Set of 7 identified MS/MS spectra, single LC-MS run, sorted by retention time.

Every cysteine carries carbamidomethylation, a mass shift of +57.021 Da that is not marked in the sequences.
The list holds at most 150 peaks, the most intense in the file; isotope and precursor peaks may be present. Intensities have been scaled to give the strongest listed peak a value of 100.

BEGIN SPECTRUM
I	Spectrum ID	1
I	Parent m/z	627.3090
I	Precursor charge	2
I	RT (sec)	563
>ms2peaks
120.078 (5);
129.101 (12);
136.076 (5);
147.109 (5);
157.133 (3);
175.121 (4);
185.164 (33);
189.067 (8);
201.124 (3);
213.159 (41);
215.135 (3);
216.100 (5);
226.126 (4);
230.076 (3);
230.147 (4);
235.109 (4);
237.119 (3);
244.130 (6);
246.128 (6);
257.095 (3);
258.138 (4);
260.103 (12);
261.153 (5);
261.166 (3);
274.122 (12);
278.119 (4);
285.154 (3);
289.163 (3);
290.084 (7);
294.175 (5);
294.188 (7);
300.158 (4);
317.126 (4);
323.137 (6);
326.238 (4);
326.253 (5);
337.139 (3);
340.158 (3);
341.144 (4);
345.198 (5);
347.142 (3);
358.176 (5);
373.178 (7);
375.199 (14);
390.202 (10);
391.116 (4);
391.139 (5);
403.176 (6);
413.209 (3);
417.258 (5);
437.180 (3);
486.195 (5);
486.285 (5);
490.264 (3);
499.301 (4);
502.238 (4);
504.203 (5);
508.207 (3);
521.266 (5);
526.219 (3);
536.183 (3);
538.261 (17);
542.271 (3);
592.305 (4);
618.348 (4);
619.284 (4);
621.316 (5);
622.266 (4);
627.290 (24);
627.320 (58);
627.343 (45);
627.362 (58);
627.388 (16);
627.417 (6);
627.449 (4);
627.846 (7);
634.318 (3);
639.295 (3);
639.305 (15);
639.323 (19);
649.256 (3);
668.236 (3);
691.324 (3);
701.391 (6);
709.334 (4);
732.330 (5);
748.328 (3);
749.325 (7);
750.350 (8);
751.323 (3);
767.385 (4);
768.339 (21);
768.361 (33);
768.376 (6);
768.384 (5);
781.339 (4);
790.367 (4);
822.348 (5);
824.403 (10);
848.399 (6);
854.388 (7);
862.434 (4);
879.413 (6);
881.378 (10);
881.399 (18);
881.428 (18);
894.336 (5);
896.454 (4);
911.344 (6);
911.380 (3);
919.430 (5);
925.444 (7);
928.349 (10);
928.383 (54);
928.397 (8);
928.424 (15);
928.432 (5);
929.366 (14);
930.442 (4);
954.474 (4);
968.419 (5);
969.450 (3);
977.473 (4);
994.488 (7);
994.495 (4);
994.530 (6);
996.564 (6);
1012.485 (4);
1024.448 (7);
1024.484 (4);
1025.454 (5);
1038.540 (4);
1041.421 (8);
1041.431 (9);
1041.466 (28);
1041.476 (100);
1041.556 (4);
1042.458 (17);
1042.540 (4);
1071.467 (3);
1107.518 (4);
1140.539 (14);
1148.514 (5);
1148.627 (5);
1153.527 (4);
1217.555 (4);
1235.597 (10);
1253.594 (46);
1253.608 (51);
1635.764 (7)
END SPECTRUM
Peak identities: 261.15 is y2 +NK, 375.20 is y3 +N, 538.26 is y4 +Y, 639.31 is y5 +T, 768.36 is y6 +E, 928.38 is y7 +C, 1041.47 is y8 +L, 1140.54 is y9 +V, 213.16 is b2 +LV, 326.24 is b3 +L, 879.41 is b7, 1107.52 is b9 +NN, 129.10 is y1-18, 244.13 is y2-17, 358.18 is y3-17, 750.35 is y6-18, 751.32 is y6-17, 911.34 is y7-17, 1024.45 is y8-17, 185.16 is a2, 508.21 is internal-ETYN, 136.08 is immonium Y, 1025.45 is y8-17+i
Match: LVLCETYNNK
How sure: 0.90
Also possible: none close
Mods: only the fixed ones; Bonds covered: 9 of 9

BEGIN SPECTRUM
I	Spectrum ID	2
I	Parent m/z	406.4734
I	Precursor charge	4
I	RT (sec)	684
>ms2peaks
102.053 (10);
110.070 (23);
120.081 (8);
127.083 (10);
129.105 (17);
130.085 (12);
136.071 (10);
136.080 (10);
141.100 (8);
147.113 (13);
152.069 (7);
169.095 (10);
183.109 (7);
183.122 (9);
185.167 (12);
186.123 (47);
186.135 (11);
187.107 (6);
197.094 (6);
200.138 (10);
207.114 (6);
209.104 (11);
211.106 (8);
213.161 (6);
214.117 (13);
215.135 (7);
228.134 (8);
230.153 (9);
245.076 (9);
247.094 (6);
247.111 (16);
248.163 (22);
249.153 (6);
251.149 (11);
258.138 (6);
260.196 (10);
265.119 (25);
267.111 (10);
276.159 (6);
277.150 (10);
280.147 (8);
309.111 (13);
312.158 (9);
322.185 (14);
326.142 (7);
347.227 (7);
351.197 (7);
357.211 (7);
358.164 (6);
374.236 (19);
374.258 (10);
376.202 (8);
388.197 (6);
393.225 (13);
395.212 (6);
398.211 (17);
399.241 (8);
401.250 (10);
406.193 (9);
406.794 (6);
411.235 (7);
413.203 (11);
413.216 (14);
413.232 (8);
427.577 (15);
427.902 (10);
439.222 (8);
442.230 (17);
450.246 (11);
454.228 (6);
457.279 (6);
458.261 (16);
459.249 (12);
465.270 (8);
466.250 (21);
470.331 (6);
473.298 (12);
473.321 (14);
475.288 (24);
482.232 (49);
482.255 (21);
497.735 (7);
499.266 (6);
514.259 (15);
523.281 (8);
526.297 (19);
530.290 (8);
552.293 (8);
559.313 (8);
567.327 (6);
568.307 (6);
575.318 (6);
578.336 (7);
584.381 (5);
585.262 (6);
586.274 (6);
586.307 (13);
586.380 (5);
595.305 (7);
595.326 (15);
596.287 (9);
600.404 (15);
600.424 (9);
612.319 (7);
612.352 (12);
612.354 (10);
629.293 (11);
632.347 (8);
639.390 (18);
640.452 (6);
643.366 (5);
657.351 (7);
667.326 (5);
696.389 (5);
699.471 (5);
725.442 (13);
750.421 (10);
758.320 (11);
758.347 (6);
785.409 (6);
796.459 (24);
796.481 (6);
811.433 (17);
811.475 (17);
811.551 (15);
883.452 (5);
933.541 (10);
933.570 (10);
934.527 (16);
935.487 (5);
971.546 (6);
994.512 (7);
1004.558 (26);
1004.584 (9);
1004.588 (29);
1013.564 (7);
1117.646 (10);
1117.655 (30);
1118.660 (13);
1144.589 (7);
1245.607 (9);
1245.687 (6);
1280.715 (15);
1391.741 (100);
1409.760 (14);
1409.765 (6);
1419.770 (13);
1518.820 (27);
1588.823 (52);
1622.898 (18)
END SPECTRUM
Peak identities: 147.11 is y1 +K, 248.16 is y2 +T, 347.23 is y3 +V, 475.29 is y4 +Q, 612.35 is y5 +H, 725.44 is y6 +L, 796.46 is y7 +A, 933.54 is y8 +H, 1004.56 is y9 +A, 1117.65 is y10 +L, 1280.72 is y11 +Y, 427.58 is y11^3, 1409.76 is y12 +E, 214.12 is b2 +NV, 459.25 is b12^3, 130.09 is y1-17, 230.15 is y2-18, 457.28 is y4-18, 458.26 is y4-17, 595.33 is y5-17, 632.35 is y11-17^2, 1391.74 is y12-18, 696.39 is y12-18^2, 197.09 is b2-17, 326.14 is b3-17, 994.51 is b9-17, 186.12 is a2, 393.23 is internal-LAHA, 450.25 is internal-ALHQ, 110.07 is immonium H
Match: NVEYLAHALHQVTK
How sure: 0.99
Also possible: none close
Mods: none; Bonds covered: 12 of 13

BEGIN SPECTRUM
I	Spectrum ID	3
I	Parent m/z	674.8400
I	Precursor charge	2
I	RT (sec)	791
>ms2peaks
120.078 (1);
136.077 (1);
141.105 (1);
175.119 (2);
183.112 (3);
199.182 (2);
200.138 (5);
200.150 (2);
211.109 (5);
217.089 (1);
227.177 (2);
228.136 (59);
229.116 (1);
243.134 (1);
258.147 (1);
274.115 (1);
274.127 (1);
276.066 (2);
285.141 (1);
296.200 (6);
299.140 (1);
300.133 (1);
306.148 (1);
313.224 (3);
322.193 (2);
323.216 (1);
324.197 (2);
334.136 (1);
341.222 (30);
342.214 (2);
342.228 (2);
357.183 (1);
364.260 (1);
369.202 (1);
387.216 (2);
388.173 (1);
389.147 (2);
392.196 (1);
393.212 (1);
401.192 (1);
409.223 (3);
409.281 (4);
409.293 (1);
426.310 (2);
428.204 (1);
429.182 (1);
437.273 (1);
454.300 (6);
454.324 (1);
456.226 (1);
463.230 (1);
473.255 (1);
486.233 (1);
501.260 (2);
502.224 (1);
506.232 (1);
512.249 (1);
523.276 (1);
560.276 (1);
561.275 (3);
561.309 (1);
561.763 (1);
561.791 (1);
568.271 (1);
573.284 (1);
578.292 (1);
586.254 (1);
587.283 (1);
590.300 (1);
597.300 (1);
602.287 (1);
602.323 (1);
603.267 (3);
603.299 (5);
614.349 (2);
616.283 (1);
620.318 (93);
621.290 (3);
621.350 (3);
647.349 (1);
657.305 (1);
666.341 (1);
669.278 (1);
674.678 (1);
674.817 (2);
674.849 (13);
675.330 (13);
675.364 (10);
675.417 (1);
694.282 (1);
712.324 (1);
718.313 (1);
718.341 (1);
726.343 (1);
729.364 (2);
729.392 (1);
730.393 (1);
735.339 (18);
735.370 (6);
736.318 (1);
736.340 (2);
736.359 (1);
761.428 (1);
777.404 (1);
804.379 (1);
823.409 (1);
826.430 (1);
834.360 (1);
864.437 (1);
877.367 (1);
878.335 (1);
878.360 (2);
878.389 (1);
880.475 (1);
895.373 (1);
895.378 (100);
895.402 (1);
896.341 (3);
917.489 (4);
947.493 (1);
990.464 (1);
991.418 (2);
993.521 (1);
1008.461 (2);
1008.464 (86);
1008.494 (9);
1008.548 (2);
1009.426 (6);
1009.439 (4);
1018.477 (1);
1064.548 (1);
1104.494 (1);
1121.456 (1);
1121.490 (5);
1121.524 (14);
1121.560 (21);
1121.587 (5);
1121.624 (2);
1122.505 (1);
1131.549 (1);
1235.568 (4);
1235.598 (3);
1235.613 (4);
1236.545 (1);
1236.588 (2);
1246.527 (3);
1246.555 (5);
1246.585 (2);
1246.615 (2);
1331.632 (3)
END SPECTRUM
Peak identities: 175.12 is y1 +R, 322.19 is y2 +F, 409.22 is y3 +S, 620.32 is y5 +PN, 735.34 is y6 +D, 895.37 is y7 +C, 1008.46 is y8 +L, 1121.52 is y9 +I, 561.28 is y9^2, 1235.60 is y10 +N, 228.14 is b2 +IN, 341.22 is b3 +I, 454.30 is b4 +L, 729.36 is b6 +CD, 826.43 is b7 +P, 392.20 is y3-17, 506.23 is y4-17, 603.30 is y5-17, 718.31 is y6-17, 877.37 is y7-18, 878.34 is y7-17, 990.46 is y8-18, 991.42 is y8-17, 211.11 is b2-17, 324.20 is b3-17, 437.27 is b4-17, 597.30 is b5-17, 712.32 is b6-17, 200.14 is a2, 313.22 is a3, 426.31 is a4, 199.18 is internal-IL-28, 227.18 is internal-IL, 276.07 is internal-CD, 120.08 is immonium F, 342.23 is b3+i, 736.34 is y6+i
Match: INILCDPNSFR
How sure: 0.99
Also possible: none close
Mods: only the fixed ones; Bonds covered: 10 of 10

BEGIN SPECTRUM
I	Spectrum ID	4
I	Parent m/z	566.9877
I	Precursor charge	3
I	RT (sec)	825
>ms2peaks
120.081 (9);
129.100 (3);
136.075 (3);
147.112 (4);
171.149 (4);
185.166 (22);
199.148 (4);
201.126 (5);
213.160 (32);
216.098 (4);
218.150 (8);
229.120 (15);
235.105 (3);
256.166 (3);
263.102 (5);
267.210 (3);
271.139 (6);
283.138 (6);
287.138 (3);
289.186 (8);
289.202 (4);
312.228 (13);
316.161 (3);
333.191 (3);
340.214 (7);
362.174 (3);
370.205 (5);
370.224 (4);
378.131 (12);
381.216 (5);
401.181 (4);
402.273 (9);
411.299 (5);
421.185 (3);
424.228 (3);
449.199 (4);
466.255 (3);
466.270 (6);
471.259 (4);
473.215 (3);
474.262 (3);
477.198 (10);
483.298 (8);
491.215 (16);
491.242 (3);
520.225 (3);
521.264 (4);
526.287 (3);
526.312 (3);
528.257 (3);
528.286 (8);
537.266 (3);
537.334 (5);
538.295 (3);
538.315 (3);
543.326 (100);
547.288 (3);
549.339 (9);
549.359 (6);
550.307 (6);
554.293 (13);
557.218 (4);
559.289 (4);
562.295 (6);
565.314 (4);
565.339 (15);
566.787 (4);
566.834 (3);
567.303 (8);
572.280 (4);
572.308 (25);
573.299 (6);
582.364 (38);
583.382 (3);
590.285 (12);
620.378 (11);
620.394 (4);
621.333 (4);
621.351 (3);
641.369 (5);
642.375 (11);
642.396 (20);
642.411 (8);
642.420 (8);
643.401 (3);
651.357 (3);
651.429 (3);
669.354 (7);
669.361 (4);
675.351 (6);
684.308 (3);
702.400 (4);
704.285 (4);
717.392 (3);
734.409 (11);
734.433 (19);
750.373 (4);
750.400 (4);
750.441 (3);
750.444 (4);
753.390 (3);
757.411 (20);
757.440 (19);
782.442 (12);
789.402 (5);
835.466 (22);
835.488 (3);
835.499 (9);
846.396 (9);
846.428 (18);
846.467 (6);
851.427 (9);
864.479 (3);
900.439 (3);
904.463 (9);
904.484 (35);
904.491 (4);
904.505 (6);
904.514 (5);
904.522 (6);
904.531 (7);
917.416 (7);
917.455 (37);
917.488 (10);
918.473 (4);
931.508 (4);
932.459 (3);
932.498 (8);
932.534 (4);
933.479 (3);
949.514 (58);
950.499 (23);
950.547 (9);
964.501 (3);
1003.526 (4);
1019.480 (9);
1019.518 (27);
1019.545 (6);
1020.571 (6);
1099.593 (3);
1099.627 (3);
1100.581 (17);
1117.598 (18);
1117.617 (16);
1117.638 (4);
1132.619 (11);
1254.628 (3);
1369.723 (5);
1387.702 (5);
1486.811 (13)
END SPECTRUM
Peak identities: 147.11 is y1 +K, 218.15 is y2 +A, 289.19 is y3 +A, 402.27 is y4 +I, 549.34 is y5 +F, 620.38 is y6 +A, 734.41 is y7 +N, 835.47 is y8 +T, 949.51 is y9 +N, 1117.60 is y11 +PA, 1486.81 is y15, 213.16 is b2 +VL, 312.23 is b3 +V, 411.30 is b4 +V, 582.36 is b6 +GN, 750.44 is b8 +PA, 864.48 is b9 +N, 201.13 is y2-17, 717.39 is y7-17, 931.51 is y9-18, 932.50 is y9-17, 466.26 is y9-18^2, 1003.53 is y10-17, 1099.59 is y11-18, 1100.58 is y11-17, 550.31 is y11-18^2, 1369.72 is y14-18, 565.34 is b6-17, 846.47 is b9-18, 1132.62 is b12-18, 185.17 is a2, 256.17 is internal-VVG, 271.14 is internal-VGN, 283.14 is internal-NPA, 370.21 is internal-VVGN, 401.18 is internal-ANTN, 120.08 is immonium F
Match: VLVVGNPANTNAFIAAK
How sure: 0.99
Also possible: none close
Mods: none; Bonds covered: 13 of 16

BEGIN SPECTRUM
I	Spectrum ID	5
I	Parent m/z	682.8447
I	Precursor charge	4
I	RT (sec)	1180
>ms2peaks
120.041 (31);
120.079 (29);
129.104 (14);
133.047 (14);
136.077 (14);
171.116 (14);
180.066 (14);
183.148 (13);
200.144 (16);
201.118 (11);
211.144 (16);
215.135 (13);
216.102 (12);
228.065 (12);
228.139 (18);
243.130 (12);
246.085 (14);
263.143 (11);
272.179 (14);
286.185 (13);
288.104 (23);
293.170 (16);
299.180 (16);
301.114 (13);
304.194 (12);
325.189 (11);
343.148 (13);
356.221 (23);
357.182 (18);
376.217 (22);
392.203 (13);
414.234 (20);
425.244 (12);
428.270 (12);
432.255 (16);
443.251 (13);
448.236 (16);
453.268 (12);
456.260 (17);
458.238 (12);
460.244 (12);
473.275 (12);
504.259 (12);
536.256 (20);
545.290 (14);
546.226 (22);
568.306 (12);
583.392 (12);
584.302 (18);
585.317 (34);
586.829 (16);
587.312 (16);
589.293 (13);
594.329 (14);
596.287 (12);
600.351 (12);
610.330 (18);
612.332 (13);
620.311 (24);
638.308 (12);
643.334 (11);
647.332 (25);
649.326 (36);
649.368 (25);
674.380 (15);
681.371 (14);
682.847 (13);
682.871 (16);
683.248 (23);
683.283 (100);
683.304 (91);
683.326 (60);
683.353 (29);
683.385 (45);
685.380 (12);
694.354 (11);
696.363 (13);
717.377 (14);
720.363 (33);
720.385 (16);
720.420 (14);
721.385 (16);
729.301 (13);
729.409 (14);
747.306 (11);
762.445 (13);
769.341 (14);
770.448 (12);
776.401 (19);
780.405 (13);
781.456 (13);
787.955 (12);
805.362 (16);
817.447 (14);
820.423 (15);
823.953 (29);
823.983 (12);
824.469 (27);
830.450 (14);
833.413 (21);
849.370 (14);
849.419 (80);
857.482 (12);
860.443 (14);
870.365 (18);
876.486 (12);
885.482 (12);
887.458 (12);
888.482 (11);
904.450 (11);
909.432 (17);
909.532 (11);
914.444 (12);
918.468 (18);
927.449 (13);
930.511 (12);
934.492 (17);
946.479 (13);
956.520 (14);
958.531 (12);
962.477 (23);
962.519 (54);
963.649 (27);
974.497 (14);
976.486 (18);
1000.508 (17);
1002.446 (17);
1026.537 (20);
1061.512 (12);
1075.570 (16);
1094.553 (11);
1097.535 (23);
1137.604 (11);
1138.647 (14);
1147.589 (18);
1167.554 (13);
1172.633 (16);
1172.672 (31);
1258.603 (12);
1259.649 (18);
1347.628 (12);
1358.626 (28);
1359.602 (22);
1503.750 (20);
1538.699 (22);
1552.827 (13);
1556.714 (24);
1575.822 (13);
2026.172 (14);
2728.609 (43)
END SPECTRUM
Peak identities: 376.22 is y4, 536.26 is y5 +C, 649.33 is y6 +L, 720.36 is y7 +A, 849.42 is y8 +E, 1075.57 is y10 +LL, 1172.63 is y11 +P, 586.83 is y11^2, 1097.54 is b11, 1358.63 is b13 +CT, 1556.71 is b15 +PT, 1538.70 is b15-18, 120.08 is immonium F
Match: SGDNVFVHGIACTPTPLLEALCSAAK
How sure: 0.90
Also possible: none close
Mods: only the fixed ones; Bonds covered: 9 of 25

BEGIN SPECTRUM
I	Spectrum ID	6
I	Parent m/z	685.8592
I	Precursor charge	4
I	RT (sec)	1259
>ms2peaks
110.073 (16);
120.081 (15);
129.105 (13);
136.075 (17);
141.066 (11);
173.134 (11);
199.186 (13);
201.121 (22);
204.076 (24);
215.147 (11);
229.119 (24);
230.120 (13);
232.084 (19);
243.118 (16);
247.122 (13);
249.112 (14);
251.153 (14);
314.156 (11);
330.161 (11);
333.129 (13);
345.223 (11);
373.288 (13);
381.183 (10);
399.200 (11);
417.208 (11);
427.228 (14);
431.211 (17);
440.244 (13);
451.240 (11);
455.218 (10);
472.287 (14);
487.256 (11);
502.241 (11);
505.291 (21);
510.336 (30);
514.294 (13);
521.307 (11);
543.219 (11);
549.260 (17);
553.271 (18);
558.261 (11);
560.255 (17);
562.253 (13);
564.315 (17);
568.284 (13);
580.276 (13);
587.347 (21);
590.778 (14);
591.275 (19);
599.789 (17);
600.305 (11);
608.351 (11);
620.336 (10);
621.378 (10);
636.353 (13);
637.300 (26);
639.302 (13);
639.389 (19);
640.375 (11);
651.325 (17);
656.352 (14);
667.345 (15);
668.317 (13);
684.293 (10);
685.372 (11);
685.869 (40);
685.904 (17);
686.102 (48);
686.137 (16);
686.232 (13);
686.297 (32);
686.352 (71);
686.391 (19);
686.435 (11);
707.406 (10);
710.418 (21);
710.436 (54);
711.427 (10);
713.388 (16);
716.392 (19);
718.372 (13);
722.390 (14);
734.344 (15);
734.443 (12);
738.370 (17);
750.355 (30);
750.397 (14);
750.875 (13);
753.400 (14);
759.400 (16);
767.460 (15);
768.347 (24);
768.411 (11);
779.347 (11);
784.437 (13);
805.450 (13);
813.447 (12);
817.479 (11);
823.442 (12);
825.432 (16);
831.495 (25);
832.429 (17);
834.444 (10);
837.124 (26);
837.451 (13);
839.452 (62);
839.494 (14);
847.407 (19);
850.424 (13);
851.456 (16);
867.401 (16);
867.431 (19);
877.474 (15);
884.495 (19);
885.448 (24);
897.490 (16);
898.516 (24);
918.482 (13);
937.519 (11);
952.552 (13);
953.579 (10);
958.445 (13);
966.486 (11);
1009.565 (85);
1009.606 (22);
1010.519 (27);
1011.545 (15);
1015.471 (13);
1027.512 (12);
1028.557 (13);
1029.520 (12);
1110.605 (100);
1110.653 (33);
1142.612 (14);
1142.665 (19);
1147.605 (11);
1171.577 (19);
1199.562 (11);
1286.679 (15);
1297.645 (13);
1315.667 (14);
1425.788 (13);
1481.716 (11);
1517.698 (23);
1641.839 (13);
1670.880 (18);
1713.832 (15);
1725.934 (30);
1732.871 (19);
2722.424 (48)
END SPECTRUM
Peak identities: 373.29 is y3 +LLK, 510.34 is y4 +H, 639.39 is y5 +E, 710.42 is y6 +A, 839.45 is y7 +E, 952.55 is y8 +L, 1009.57 is y9 +G, 505.29 is y9^2, 1110.61 is y10 +T, 1425.79 is y13 +SDI, 713.39 is y13^2, 813.45 is y15^2 +TV, 937.52 is y17^2 +FT, 1147.61 is y21^2, 837.12 is y23^3 +TN, 333.13 is b3 +CAT, 560.26 is b5 +NL, 768.35 is b7 +AH, 867.40 is b8 +V, 558.26 is b10^2 +FT, 1315.67 is b12 +TV, 1517.70 is b14 +SD, 1297.65 is b24^2, 621.38 is y5-18, 543.22 is b5-17, 549.26 is b10-18^2, 1199.56 is b11-17, 599.79 is b11-18^2, 750.36 is b14-18^2, 1713.83 is b16-18, 110.07 is immonium H, 120.08 is immonium F, 711.43 is y6+i
Match: CATNLAHVFTTVSDITGLEAEHLLK
How sure: 0.99
Also possible: none close
Mods: only the fixed ones; Bonds covered: 18 of 24

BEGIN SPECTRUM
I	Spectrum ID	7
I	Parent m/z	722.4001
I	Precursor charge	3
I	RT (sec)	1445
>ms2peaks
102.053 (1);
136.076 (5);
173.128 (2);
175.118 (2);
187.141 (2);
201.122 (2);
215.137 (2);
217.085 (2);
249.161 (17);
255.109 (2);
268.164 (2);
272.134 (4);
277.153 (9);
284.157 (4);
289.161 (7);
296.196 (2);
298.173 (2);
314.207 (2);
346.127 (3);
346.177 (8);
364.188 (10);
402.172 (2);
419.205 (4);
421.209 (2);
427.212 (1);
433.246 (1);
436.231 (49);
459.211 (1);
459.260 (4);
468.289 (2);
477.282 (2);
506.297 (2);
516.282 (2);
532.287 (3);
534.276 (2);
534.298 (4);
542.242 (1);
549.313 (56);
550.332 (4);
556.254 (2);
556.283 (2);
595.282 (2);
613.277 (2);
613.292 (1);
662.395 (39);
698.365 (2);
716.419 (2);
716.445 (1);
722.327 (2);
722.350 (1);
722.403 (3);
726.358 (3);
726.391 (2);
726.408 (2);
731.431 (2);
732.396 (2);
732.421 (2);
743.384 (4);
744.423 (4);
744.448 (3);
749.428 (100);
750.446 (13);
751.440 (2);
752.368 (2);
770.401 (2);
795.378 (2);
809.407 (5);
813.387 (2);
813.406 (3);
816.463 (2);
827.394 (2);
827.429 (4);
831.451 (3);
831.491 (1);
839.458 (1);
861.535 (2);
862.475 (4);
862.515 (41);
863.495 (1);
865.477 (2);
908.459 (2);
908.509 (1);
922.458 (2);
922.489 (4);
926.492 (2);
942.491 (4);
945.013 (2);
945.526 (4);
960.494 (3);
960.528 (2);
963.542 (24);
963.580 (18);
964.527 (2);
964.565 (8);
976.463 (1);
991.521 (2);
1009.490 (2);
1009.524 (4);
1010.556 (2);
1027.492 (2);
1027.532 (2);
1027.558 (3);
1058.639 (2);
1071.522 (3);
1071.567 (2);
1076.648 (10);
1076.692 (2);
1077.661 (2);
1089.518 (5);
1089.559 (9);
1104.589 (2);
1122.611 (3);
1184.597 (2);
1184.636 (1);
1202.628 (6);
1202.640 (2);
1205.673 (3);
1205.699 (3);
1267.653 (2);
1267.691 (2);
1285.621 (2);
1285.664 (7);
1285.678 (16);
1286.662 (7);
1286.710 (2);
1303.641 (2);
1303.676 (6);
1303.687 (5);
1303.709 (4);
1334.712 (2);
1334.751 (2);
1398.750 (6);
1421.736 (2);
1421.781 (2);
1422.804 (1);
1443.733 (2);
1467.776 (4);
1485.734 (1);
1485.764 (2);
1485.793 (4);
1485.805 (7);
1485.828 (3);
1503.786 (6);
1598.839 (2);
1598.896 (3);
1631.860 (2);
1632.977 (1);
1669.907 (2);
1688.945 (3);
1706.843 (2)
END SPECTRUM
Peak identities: 175.12 is y1 +R, 289.16 is y2 +N, 436.23 is y3 +F, 549.31 is y4 +L, 662.40 is y5 +L, 749.43 is y6 +S, 862.52 is y7 +I, 963.58 is y8 +T, 1076.65 is y9 +L, 1205.70 is y10 +E, 1334.71 is y11 +E, 1421.78 is y12 +S, 816.46 is y14^2 +PL, 1688.95 is y15 +G, 945.01 is y17^2 +SL, 277.15 is b2 +LY, 364.19 is b3 +S, 534.30 is b5 +LG, 744.42 is b7 +PL, 831.45 is b8 +S, 960.49 is b9 +E, 1089.56 is b10 +E, 1202.63 is b11 +L, 1303.68 is b12 +T, 1503.79 is b14 +IS, 272.13 is y2-17, 419.21 is y3-17, 532.29 is y4-17, 731.43 is y6-18, 732.40 is y6-17, 1058.64 is y9-18, 346.18 is b3-18, 459.26 is b4-18, 516.28 is b5-18, 726.41 is b7-18, 942.49 is b9-18, 1071.52 is b10-18, 1184.60 is b11-18, 1285.66 is b12-18, 1398.75 is b13-18, 1485.79 is b14-18, 1598.90 is b15-18, 249.16 is a2, 506.30 is a5, 722.40 is p^3, 173.13 is internal-SL-28, 201.12 is internal-SL, 215.14 is internal-LT, 268.16 is internal-LGP, 296.20 is internal-ISL-18, 298.17 is internal-PLS, 314.21 is internal-ISL, 346.13 is internal-SEE, 421.21 is internal-YSLG, 459.21 is internal-LSEE, 136.08 is immonium Y, 1077.66 is y9+i, 1286.66 is b12-18+i
Match: LYSLGPLSEELTISLLFNR
How sure: 0.99
Also possible: none close
Mods: none; Bonds covered: 16 of 18

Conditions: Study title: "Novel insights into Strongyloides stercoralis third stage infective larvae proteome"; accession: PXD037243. The sample derives from Strongyloides stercoralis. Experimental condition: material: infective third-stage larvae (iL3); time: 3 days agar plate culture; extract: RapiGest SF in TEAB lysate, tryptic digest. The protease used was trypsin. The mass spectrometer was TripleTOF 5600.